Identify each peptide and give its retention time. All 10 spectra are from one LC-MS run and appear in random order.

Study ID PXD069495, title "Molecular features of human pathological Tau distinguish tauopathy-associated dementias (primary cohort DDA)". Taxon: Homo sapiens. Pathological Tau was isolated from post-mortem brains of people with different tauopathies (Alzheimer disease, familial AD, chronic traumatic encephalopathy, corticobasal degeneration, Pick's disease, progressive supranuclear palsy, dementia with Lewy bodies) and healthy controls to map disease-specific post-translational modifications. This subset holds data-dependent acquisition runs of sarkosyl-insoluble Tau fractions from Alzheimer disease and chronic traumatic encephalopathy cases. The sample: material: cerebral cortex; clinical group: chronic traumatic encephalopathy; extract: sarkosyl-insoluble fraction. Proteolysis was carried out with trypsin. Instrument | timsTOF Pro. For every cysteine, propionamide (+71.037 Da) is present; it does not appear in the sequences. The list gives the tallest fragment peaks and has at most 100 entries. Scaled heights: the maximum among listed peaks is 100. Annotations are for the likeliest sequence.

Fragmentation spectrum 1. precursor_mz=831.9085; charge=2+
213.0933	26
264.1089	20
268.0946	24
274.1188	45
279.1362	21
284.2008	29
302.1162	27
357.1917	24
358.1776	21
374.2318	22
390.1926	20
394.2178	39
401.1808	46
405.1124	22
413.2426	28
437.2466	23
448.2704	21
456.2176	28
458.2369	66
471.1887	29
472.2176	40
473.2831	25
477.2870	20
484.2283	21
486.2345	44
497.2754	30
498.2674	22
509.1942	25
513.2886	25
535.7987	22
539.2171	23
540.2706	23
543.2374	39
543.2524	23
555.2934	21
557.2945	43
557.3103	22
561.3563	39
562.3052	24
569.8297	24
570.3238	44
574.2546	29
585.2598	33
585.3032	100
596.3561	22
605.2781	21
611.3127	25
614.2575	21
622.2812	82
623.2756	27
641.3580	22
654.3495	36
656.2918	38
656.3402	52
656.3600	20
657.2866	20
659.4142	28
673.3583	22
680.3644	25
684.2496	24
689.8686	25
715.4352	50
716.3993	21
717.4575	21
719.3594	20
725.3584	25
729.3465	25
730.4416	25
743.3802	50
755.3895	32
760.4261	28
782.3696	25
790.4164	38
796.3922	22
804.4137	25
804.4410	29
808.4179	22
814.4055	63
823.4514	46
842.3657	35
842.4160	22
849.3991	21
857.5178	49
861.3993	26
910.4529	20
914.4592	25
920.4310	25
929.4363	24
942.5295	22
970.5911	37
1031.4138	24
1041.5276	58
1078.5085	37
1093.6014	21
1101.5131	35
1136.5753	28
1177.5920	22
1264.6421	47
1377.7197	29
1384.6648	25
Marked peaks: y2+ (279.14) | y4+ (509.19) | y5+ (622.28) | y7+ (849.40) | y8+ (920.43) | y10+ (1078.51) | y11+ (1177.59) | b4+ (486.23) | b5+ (585.30) | b6+ (656.34) | b7+ (743.38) | b8+ (814.41) | b10+ (1041.53) | b13+ (1384.66) | b7-H2O+ (725.36) | b8-H2O+ (796.39) | b9-H2O+ (910.45) | a4+ (458.24) | a5+ (557.31) | internal WVA (357.19) | internal DWV (401.18) | internal DWVA (472.22)
Suggested sequence: ALDWVASANLLDDIM[Oxidation] (confident, 99%)
Retention time: 98.8 min

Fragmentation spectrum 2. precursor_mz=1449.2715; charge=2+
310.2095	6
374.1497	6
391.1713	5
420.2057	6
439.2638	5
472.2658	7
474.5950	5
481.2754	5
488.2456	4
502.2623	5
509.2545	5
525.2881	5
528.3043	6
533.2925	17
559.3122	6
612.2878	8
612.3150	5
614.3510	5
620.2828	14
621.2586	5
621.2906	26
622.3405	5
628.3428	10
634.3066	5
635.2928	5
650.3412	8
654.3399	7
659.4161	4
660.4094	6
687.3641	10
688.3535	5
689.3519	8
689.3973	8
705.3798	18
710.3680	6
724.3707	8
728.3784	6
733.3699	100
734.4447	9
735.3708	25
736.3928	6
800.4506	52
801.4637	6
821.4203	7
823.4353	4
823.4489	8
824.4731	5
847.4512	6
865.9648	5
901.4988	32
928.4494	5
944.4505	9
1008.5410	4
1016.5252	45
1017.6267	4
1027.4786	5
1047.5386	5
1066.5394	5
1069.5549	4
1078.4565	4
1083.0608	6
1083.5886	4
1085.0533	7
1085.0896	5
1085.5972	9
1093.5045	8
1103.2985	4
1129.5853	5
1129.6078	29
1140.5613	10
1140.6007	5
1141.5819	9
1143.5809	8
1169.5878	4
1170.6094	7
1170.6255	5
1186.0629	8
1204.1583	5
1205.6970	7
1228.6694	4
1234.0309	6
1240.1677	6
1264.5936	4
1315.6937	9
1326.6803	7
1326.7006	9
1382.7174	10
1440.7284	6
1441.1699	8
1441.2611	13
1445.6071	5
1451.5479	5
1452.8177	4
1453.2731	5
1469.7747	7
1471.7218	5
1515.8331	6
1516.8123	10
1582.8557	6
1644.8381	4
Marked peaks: y4+ (420.21) | y5+ (533.29) | y8+ (800.45) | y9+ (901.50) | y10+ (1016.53) | y11+ (1129.61) | y12+ (1228.67) | y13+ (1315.69) | y15+ (1515.83) | y16+ (1644.84) | b5+ (620.28) | b6+ (733.37) | b8+ (944.45) | b10+ (1140.60) | b12+ (1382.72) | b13+ (1469.77) | b14+ (1582.86) | a6+ (705.38) | parent-NH3++ (1440.73) | internal PVL (310.21) | internal CAQ (374.15)
Suggested sequence: FVCAQLPNPVLESISVIDTPGILSGEK (confident, 99%)
Retention time: 100.4 min

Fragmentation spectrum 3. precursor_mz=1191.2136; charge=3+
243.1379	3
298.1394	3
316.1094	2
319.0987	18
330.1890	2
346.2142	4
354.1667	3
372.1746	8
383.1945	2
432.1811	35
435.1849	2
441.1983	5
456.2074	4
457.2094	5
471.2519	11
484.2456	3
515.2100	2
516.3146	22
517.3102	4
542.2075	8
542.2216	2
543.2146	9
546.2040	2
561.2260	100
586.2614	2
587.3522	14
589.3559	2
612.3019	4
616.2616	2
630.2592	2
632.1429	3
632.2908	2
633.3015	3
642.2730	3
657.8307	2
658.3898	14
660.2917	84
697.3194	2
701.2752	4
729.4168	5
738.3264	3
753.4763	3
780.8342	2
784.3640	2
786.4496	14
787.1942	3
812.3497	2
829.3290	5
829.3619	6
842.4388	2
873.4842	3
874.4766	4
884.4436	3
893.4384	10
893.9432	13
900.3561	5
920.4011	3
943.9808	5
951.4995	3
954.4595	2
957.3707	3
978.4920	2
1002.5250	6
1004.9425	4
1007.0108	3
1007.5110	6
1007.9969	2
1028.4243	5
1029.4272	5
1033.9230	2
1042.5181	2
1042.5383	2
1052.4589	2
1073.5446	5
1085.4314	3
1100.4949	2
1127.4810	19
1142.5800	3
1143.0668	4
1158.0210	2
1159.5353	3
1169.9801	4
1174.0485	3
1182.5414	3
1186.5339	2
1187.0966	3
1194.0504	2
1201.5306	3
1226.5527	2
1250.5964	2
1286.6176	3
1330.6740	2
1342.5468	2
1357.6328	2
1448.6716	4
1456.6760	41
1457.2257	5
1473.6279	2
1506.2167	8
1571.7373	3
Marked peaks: y3+ (346.21) | y5+ (516.31) | y6+ (587.35) | y7+ (658.39) | y8+ (729.42) | y9+ (786.45) | y10+ (873.48) | y11+ (1002.53) | y12+ (1073.54) | y14+ (1330.67) | y19++ (893.44) | y21++ (978.49) | y22++ (1007.01) | y23++ (1042.52) | y25++ (1142.58) | y27++ (1250.60) | y31++ (1456.68) | y32++ (1506.22) | b2+ (319.10) | b3+ (432.18) | b4+ (561.23) | b5+ (660.29) | y19-H2O++ (884.44) | b4-H2O+ (543.21) | b5-H2O+ (642.27) | internal ELE-H2O (354.17) | internal ELE (372.17) | internal EVPD (441.20) | internal PSEAA (456.21) | internal PDEAE (542.21) | y19++ isotope (893.94) | y22++ isotope (1007.51)
Suggested sequence: [Acetyl]-M[Oxidation]ELEVPDEAESAEAGAVPSEAAWAAESGAAAGLAQK (confident, 99%)
Retention time: 94.4 min

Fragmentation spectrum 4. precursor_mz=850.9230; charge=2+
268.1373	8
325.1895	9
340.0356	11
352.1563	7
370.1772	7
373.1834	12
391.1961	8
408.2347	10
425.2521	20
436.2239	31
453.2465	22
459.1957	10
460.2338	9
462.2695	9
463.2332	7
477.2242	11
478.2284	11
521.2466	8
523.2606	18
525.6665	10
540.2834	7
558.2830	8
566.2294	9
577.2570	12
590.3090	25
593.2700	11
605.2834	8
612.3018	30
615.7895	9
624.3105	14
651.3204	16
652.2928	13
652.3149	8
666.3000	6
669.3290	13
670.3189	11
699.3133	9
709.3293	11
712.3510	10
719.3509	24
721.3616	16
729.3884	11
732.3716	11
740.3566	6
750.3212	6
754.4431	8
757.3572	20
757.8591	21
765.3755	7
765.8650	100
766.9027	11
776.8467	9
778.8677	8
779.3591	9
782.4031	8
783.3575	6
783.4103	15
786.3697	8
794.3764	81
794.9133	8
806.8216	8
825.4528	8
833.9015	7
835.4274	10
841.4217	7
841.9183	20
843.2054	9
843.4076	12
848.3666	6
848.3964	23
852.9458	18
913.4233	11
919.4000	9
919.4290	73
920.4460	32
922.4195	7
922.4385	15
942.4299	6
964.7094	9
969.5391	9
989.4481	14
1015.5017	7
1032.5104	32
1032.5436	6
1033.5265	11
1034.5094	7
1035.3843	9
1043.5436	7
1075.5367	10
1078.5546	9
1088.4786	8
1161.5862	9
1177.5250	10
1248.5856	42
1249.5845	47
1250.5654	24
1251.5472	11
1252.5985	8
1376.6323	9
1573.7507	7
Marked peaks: y3+ (477.22) | y4+ (590.31) | y5+ (719.35) | y6+ (848.40) | y7+ (919.43) | y8+ (1032.51) | y10+ (1248.59) | y11+ (1376.63) | y13++ (765.87) | y14++ (794.38) | b4+ (325.19) | b5+ (453.25) | b6+ (540.28) | b7+ (669.33) | b8+ (782.40) | y8-NH3+ (1015.50) | y10-H2O++ (615.79) | y13-NH3++ (757.36) | b5-NH3+ (436.22) | b7-NH3+ (652.29) | b8-NH3+ (765.38) | b9-H2O+ (835.43) | a5+ (425.25) | parent-H2O++ (841.92) | internal PGQSEI (612.30) | y13-NH3++ isotope (757.86) | y10+ isotope (1249.58)
Suggested sequence: LGPGQSEIAEELCQR (confident, 99%)
Retention time: 54.3 min

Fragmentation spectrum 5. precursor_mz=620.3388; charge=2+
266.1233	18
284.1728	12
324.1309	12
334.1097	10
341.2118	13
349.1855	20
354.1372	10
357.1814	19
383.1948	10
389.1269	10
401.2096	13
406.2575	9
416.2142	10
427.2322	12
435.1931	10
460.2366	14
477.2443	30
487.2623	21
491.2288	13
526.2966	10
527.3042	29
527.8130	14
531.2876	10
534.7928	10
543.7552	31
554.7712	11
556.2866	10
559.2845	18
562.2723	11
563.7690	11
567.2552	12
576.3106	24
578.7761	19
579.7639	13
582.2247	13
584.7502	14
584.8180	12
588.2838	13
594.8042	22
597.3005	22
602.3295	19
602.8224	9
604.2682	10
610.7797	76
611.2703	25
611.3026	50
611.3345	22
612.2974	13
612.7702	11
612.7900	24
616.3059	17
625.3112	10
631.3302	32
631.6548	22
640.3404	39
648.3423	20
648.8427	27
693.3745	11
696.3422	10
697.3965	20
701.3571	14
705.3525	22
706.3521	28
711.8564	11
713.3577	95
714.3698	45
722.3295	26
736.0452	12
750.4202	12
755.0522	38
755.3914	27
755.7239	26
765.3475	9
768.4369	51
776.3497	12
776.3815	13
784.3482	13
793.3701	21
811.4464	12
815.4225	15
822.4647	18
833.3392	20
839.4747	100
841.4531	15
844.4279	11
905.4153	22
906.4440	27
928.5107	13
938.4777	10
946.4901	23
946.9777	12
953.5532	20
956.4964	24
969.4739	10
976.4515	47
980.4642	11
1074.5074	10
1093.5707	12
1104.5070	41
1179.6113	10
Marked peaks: y2+ (284.17) | y4+ (526.30) | y5+ (640.34) | y6+ (768.44) | y7+ (839.47) | y9++ (527.30) | y10++ (584.82) | b4+ (401.21) | b7+ (714.37) | b9+ (956.50) | b10+ (1093.57) | y6-H2O+ (750.42) | y10-NH3++ (576.31) | b4-H2O+ (383.19) | b7-NH3++ (349.19) | b9-H2O+ (938.48) | a9+ (928.51) | parent-H2O++ (611.33)
Suggested sequence: ADTIAKNELHK (confident, 99%)
Retention time: 2.5 min

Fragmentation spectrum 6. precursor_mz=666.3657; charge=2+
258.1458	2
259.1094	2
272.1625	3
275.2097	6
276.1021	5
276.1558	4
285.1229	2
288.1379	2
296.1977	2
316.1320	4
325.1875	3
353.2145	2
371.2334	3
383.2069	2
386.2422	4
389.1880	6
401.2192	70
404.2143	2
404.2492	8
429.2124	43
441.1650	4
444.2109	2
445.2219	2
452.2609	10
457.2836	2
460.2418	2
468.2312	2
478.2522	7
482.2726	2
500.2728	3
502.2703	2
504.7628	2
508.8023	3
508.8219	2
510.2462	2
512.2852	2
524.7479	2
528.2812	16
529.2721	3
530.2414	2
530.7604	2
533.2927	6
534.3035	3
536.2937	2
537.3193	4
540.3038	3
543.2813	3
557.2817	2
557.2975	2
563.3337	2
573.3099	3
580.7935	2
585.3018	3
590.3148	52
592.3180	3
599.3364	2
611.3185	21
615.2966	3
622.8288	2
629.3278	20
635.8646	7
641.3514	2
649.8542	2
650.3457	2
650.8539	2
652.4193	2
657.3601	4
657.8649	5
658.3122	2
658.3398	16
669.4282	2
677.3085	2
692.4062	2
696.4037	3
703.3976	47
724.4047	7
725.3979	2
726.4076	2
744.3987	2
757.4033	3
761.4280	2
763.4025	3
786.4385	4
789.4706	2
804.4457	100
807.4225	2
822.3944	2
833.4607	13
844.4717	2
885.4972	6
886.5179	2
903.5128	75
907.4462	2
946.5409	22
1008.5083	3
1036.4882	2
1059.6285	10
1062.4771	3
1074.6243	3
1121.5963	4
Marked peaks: y2+ (275.21) | y3+ (404.25) | y4+ (533.29) | y5+ (590.31) | y6+ (703.40) | y7+ (804.45) | y8+ (903.51) | y8++ (452.26) | y9++ (508.80) | b2+ (259.11) | b3+ (316.13) | b4+ (429.21) | b5+ (528.28) | b6+ (629.33) | y3-H2O+ (386.24) | y7-H2O+ (786.44) | y8-H2O+ (885.50) | b6-H2O+ (611.32) | b7-H2O+ (724.40) | a4+ (401.22) | parent-H2O++ (657.36) | internal EK (258.15) | internal TIG (272.16) | internal GEEK (444.21) | parent-H2O++ isotope (657.86)
Suggested sequence: [Gln->pyro-Glu]-QFGIVTIGEEKK (confident, 99%)
Retention time: 65.2 min

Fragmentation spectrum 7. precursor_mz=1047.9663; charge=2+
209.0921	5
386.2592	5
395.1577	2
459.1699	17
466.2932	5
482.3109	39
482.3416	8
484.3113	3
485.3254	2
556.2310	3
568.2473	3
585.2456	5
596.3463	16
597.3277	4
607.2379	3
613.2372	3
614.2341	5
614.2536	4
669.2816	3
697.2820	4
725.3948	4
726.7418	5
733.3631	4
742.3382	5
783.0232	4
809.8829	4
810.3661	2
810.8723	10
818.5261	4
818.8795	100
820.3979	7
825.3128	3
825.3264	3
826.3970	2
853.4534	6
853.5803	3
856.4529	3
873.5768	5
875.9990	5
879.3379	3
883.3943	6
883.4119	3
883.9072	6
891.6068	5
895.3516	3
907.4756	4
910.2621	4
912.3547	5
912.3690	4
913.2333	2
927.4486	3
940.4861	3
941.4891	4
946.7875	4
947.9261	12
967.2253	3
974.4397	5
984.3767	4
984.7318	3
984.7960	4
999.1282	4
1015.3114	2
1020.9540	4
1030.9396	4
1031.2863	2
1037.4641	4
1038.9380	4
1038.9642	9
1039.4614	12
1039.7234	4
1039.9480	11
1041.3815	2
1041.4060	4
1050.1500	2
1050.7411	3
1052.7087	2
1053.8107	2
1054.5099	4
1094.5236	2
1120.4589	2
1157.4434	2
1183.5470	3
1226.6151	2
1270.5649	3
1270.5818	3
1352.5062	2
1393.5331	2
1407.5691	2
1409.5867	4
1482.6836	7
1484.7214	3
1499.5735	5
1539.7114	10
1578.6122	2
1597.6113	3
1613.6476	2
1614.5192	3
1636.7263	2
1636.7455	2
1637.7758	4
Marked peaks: y4+ (482.31) | y5+ (596.35) | y6+ (725.39) | y7+ (853.45) | y8+ (940.49) | y9+ (1054.51) | y10+ (1183.55) | y11+ (1270.58) | y13+ (1482.68) | y14+ (1539.71) | y15+ (1636.75) | y15++ (818.88) | y16++ (883.39) | y17++ (947.93) | b4+ (459.17) | b5+ (556.23) | b6+ (613.24) | b8+ (825.33) | b9+ (912.35) | b10+ (1041.41) | b14+ (1499.57) | b15+ (1613.65) | y15-H2O++ (809.88) | y15-NH3++ (810.37) | y18-H2O++ (974.44) | b13-H2O+ (1352.51) | parent-H2O++ (1038.96) | parent-NH3++ (1039.46)
Suggested sequence: EAEEPGPDSENSQENPPLR (confident, 99%)
Retention time: 33.0 min

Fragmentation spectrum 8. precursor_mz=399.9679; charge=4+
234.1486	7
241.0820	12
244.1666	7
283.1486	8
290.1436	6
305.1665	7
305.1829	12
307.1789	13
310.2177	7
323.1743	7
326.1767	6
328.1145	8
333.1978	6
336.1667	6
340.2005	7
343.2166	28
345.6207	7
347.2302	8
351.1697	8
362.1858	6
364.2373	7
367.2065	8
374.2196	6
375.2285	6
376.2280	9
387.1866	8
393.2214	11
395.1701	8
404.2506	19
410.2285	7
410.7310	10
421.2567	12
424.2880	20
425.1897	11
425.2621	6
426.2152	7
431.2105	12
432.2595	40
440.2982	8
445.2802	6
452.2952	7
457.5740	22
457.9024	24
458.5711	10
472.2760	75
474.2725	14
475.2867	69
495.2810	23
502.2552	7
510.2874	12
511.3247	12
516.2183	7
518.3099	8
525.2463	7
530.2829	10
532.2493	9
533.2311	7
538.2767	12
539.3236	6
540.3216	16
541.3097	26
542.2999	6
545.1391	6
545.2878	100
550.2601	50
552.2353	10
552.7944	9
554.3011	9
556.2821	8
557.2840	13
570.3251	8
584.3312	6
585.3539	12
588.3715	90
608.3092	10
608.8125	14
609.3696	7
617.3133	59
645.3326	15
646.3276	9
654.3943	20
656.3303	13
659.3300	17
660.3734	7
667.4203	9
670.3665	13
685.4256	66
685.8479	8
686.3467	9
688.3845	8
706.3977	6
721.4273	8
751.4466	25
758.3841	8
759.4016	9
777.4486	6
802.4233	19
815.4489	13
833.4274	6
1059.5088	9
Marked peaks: y2+ (290.14) | y4+ (550.26) | y6++ (410.23) | y8++ (495.28) | y9++ (552.79) | y10++ (617.31) | y11++ (685.85) | y11+++ (457.57) | b3+ (364.24) | b5+ (608.31) | y4-H2O+ (532.25) | y4-NH3+ (533.23) | y6-NH3+ (802.42) | y10-NH3++ (608.81) | y11++ isotope (686.35)
Suggested sequence: LIHEDGIIRPYDR (confident, 99%)
Retention time: 37.5 min

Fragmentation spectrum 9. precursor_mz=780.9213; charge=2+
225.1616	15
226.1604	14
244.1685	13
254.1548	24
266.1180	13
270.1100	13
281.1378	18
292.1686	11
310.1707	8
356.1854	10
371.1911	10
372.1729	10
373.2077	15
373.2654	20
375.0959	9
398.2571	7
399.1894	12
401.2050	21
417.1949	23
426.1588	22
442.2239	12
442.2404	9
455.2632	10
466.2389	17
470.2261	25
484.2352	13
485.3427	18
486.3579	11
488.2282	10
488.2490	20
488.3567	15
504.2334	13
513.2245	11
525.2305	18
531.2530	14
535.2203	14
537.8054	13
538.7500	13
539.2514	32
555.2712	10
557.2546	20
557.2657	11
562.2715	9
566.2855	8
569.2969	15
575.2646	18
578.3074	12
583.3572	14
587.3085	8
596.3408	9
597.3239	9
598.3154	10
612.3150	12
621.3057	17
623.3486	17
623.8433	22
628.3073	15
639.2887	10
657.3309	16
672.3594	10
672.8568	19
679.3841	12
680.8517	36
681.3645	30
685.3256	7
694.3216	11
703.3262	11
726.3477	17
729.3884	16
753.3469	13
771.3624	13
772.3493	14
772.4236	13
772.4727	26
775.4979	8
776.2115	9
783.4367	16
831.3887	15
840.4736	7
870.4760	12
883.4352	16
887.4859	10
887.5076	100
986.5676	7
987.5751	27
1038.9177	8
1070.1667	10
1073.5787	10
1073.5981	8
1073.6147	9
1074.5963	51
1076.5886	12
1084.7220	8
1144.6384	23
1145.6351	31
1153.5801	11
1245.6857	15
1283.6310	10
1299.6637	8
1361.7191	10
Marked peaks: y2+ (244.17) | y4+ (485.34) | y6+ (772.47) | y7+ (887.51) | y8+ (986.57) | y9+ (1073.60) | y10+ (1144.64) | y11+ (1245.69) | y11++ (623.35) | y12++ (680.85) | b4+ (417.19) | b5+ (488.23) | b6+ (575.26) | y7-NH3+ (870.48) | b4-H2O+ (399.19) | b5-H2O+ (470.23) | b6-H2O+ (557.25) | b12-H2O+ (1299.66) | internal LDTA (401.21) | y10+ isotope (1145.64)
Suggested sequence: SLDTASVDLCIKPK (confident, 99%)
Retention time: 49.8 min

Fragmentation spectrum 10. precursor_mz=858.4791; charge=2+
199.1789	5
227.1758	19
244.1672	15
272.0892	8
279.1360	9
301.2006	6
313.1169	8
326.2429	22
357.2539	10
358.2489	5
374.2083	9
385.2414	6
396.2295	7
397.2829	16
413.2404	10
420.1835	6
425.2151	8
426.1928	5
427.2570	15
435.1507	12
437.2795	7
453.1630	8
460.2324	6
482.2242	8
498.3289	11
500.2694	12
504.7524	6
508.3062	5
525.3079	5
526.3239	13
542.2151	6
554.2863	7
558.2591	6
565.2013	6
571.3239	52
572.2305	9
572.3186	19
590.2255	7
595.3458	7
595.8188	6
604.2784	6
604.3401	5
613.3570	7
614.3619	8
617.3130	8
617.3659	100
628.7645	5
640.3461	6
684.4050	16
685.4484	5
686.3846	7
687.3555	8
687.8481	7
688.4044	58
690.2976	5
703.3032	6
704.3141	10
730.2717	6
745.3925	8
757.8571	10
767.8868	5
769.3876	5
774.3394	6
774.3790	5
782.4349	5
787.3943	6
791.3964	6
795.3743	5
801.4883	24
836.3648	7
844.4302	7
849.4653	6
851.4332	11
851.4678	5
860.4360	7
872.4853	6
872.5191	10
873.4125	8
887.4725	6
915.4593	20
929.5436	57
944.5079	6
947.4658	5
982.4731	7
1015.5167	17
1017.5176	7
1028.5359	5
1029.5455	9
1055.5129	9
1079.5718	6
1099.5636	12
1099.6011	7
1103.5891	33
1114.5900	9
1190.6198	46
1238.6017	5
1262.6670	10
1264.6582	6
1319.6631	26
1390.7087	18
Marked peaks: y2+ (244.17) | y3+ (357.25) | y5+ (617.37) | y6+ (688.40) | y7+ (801.49) | y8+ (872.52) | y9+ (929.54) | y10+ (1103.59) | y11+ (1190.62) | y11++ (595.82) | y12+ (1319.66) | y13+ (1390.71) | y14++ (745.39) | b2+ (227.18) | b3+ (326.24) | b4+ (397.28) | b5+ (526.32) | b6+ (613.36) | b7+ (787.39) | b8+ (844.43) | b9+ (915.46) | b10+ (1028.54) | b11+ (1099.56) | y13-NH3++ (687.36) | b5-H2O+ (508.31) | b6-H2O+ (595.35) | b7-H2O+ (769.39) | a2+ (199.18) | a5+ (498.33) | parent-H2O++ (849.47) | internal PYL (374.21) | internal LVAE (413.24)
Suggested sequence: LLVAESCGALAPYLPK (confident, 99%)
Retention time: 78.3 min